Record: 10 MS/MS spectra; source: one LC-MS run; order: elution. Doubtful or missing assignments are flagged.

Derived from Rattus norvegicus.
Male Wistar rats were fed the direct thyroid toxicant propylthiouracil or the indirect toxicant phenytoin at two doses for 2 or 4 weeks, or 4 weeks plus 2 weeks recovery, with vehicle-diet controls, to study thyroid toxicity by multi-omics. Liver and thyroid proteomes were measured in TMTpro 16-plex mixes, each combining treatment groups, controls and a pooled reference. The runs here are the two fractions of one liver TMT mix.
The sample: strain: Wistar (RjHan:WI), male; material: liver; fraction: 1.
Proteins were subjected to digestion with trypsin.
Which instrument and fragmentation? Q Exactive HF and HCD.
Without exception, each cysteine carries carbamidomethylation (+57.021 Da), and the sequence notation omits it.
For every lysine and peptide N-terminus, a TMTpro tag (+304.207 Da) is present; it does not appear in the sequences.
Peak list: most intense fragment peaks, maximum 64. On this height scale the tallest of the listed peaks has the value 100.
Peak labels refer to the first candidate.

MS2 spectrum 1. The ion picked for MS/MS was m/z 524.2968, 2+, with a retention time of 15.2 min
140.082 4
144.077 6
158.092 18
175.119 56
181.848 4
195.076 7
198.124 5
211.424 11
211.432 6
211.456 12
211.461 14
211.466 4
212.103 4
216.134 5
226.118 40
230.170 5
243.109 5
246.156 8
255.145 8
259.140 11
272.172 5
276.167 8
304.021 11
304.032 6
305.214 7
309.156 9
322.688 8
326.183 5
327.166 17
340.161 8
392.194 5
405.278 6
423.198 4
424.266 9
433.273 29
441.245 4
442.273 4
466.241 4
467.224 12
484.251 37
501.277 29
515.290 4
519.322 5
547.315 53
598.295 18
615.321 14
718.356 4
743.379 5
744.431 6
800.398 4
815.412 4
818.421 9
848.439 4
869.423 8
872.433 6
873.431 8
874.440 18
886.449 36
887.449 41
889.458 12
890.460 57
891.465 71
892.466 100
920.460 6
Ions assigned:
| m/z | ion |
|---|---|
| 158.092 | y1-NH3 |
| 175.119 | y1 |
| 246.156 | y2 |
| 305.214 | tag ion |
| 326.183 | y3-NH3 |
| 327.166 | internal-SAPA |
| 405.278 | a1 |
| 433.273 | b1 |
| 484.251 | y5-NH3 |
| 501.277 | y5 |
| 515.290 | precursor-H2O²⁺ |
| 519.322 | a2 |
| 547.315 | b2 |
| 598.295 | y6-NH3 |
| 615.321 | y6 |
Proposed peptide: QNSAPAR - 45%

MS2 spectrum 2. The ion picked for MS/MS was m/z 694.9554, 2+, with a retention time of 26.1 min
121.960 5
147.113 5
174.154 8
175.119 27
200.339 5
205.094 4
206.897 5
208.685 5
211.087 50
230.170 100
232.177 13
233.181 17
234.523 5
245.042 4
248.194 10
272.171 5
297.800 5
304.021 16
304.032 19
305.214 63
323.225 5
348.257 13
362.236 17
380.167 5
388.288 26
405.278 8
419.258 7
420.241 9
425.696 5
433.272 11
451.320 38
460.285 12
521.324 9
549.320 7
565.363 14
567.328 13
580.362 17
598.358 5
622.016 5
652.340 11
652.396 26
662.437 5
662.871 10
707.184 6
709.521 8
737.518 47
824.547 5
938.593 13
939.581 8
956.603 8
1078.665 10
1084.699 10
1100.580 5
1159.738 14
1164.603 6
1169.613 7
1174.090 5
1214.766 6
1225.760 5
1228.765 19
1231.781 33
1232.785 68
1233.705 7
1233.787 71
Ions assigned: none made
Proposed peptide: no peptide assigned

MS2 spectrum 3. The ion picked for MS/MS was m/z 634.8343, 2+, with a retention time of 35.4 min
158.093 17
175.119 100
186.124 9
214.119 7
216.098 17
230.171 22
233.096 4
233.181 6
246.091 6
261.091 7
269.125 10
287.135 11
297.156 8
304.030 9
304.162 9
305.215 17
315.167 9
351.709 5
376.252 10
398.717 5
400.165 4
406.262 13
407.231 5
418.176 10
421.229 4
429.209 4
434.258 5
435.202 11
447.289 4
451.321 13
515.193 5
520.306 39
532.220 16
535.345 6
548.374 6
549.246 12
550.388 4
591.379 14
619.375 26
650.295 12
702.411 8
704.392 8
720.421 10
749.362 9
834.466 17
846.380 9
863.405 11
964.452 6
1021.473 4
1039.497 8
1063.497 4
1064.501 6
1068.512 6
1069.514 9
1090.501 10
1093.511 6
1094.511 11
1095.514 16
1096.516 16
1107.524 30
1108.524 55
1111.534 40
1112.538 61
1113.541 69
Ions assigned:
| m/z | ion |
|---|---|
| 158.093 | y1-NH3 |
| 175.119 | y1 |
| 287.135 | y2-NH3 |
| 297.156 | internal-NVT-H2O |
| 304.162 | y2 |
| 305.215 | tag ion |
| 315.167 | internal-NVT |
| 406.262 | b1 |
| 418.176 | y3-NH3 |
| 429.209 | internal-NVTN |
| 435.202 | y3 |
| 520.306 | b2 |
| 532.220 | y4-NH3 |
| 549.246 | y4 |
| 591.379 | a3 |
| 619.375 | b3 |
| 650.295 | y5 |
| 702.411 | b4-H2O |
| 720.421 | b4 |
| 749.362 | y6 |
| 834.466 | b5 |
| 846.380 | y7-NH3 |
| 863.405 | y7 |
Proposed peptide: TNVTNMER - 98%
Calculated monoisotopic mass: 1267.6515 Da
Mass error: +2.0 ppm
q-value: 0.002
Source protein: Retinol dehydrogenase 7 (Rdh7, P55006)
Protein positions: 211-218

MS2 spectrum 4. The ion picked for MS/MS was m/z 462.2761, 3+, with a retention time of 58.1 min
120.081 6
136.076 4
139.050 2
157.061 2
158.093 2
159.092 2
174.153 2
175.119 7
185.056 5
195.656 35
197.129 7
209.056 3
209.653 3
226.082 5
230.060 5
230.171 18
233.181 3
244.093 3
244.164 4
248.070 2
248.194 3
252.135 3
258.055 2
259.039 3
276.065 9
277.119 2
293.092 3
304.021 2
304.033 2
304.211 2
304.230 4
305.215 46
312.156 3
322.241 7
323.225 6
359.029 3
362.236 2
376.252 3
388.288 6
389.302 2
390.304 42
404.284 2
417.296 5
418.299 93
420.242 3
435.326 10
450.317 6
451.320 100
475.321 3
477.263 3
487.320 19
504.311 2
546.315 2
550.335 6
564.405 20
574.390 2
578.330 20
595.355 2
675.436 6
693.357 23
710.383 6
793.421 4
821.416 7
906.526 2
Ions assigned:
| m/z | ion |
|---|---|
| 305.215 | tag ion |
| 376.252 | b1 |
| 451.320 | y1 |
| 550.335 | a3 |
| 564.405 | y2 |
| 578.330 | b3 |
| 793.421 | a5 |
| 821.416 | b5 |
Proposed peptide: AMAENLK - 35%

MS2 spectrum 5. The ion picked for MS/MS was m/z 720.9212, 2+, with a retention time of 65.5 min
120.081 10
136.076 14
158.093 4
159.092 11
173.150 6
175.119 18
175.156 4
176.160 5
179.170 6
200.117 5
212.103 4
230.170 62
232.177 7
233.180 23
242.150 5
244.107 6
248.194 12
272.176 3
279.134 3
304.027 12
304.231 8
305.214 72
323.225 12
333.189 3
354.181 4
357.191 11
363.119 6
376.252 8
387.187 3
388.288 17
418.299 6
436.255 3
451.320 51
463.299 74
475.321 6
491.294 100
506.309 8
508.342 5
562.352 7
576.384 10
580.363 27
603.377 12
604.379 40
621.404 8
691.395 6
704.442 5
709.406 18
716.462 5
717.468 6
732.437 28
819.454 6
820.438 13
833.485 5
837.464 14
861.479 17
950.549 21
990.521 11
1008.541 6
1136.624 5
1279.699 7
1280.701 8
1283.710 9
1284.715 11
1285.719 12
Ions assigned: none made
Proposed peptide: unassigned

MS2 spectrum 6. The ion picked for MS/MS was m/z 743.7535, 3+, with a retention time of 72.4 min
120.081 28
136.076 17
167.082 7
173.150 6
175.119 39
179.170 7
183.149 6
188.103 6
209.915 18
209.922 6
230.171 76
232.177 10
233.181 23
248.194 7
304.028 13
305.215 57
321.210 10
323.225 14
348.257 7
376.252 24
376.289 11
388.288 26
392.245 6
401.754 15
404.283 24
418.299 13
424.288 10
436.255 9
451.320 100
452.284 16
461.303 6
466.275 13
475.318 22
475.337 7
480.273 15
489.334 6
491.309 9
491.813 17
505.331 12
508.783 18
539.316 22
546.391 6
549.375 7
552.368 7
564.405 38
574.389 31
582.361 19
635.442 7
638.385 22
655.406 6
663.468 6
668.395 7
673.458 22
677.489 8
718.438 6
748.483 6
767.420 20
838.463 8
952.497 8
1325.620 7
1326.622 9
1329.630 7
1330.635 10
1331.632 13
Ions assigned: none made
Proposed peptide: not identified

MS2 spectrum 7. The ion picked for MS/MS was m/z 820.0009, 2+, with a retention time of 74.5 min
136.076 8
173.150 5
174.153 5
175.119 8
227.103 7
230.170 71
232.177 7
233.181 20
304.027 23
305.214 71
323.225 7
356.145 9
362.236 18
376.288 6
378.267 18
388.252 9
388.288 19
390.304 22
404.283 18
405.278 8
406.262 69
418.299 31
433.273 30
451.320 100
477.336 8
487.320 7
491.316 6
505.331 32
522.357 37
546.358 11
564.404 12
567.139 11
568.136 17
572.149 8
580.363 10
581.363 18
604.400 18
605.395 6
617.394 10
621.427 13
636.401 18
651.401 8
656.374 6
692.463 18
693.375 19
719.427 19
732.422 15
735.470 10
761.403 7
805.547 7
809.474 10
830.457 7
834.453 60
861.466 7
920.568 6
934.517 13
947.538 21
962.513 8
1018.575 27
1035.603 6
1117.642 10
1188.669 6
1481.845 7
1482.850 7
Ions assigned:
| m/z | ion |
|---|---|
| 305.214 | tag ion |
| 405.278 | a1 |
| 433.273 | b1 |
| 451.320 | y1 |
| 546.358 | b2 |
| 564.404 | y2 |
| 617.394 | b3 |
| 732.422 | b4 |
| 861.466 | b5 |
| 934.517 | a6 |
| 962.513 | b6 |
Proposed peptide: QLADETLLK - 95%
Calculated monoisotopic mass: 1637.9849 Da
Mass error: +1.4 ppm
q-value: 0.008

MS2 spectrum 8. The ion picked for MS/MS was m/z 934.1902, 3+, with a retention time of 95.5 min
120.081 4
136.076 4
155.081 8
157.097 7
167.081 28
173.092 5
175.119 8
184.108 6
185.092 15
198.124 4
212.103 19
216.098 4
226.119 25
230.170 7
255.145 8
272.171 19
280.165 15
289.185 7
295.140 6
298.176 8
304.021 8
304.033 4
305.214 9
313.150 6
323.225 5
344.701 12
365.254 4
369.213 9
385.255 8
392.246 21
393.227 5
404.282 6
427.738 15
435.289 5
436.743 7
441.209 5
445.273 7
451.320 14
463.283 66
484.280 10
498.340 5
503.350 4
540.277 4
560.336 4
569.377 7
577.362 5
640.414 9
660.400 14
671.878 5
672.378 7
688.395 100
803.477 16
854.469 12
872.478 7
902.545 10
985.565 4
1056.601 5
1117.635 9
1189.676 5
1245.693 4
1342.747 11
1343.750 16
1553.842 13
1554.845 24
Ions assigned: none made
Proposed peptide: unknown

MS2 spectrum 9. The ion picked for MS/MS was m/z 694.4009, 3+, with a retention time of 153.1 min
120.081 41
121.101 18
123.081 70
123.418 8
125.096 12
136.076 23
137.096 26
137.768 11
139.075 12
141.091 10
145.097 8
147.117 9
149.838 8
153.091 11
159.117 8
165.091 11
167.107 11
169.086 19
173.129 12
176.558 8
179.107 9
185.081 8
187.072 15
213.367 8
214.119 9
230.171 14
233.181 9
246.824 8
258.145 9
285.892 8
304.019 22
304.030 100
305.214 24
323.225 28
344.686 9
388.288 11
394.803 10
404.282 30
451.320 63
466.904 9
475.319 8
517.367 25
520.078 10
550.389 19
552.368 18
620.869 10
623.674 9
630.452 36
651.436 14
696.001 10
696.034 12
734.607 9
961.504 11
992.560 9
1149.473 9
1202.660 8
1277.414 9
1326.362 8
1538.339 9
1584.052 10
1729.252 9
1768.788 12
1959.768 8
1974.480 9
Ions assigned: none made
Proposed peptide: no peptide assigned

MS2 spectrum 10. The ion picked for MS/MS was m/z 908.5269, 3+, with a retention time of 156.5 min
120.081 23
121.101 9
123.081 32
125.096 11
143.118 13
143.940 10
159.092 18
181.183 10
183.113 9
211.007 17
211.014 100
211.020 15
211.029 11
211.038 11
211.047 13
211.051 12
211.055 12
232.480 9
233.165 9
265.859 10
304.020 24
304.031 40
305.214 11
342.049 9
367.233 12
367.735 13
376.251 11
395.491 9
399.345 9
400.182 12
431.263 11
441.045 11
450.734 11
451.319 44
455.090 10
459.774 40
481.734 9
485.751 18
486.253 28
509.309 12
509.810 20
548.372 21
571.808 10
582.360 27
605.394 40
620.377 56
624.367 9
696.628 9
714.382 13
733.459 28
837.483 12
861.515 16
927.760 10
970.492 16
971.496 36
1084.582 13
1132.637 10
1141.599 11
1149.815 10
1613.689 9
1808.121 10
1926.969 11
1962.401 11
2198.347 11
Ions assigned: none made
Proposed peptide: unknown